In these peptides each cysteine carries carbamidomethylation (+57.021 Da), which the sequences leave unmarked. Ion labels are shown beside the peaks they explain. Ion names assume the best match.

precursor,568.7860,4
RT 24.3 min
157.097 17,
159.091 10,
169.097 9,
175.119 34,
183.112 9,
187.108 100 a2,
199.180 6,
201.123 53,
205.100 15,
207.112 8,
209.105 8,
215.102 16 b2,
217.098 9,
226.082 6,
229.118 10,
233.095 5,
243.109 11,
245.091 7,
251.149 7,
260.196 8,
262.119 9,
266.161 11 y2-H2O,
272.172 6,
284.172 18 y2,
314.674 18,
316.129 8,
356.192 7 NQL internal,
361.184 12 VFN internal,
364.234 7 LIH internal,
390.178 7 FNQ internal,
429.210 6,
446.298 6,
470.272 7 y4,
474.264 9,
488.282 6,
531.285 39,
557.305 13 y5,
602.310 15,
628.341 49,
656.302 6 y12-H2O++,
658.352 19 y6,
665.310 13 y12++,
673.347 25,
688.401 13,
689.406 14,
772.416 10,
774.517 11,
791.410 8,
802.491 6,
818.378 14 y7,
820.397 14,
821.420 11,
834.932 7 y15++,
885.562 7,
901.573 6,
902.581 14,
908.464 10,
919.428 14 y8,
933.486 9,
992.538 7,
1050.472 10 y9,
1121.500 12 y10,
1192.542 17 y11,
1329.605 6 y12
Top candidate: DVFNQLLIHAAMTCTSSVHK, 0.99
Modifications: only the fixed ones
Precursor mass error: +0.4 ppm
Intensity explained: 36%
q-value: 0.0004
Protein match: Tetratricopeptide repeat protein 38 (Ttc38, A3KMP2)
Organism: Mus musculus
Observed mass: 2271.115 Da
Stretches of unproven order: D1-V2, F3-Q5, S17-V18, H19-K20

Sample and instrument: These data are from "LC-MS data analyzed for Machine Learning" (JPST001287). Derived from Mus musculus. Experimental condition: strain: C57BL/6; material: liver; health: healthy adult male; extract: tryptic and Lys-C peptides. Digested with trypsin. MS used: Q Exactive.